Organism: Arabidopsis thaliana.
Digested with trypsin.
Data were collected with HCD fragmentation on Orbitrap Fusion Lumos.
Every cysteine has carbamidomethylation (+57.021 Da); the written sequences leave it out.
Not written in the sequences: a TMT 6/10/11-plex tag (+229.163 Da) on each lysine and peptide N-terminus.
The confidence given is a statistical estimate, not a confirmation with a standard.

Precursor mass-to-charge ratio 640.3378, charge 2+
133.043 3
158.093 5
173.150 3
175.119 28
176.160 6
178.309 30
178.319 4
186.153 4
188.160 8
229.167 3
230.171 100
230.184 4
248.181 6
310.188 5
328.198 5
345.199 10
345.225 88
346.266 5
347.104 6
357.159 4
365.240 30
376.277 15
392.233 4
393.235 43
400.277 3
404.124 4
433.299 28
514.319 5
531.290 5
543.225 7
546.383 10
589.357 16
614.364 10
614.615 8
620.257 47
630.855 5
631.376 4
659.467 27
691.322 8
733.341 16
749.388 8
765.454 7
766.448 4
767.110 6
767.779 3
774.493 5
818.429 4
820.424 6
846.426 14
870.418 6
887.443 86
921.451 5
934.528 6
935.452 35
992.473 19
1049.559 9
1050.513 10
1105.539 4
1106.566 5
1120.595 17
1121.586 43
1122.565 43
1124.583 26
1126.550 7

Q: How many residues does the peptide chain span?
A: 9 amino acid residues.

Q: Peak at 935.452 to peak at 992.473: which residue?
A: Delta = 57.021; match: glycine (G) (residue mass 57.021).

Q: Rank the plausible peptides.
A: YPVCADGLR
Match confidence: 99%

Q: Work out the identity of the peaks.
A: C(cam) immonium (133.04), y1-17 (158.09), y1 (175.12), cleaved tag (230.17), y3-17 (328.20), y3 (345.23), internal CAD (347.10), internal PVC (357.16), a1 (365.24), b1 (393.24), internal CADG (404.12), y5 (531.29), internal PVCAD (543.23), b3 (589.36), y6 (691.32), b4 (749.39), b5 (820.42), y8-17 (870.42), y8 (887.44), b6 (935.45), b7 (992.47)
Another precursor seems to contribute: DCDLIGK/2 at m/z 639.86, with y1 (376.28), y2 (433.30), y3 (546.38), b3 (620.26), y4 (659.47), b4 (733.34), y5 (774.49), b5 (846.43), y6 (934.53)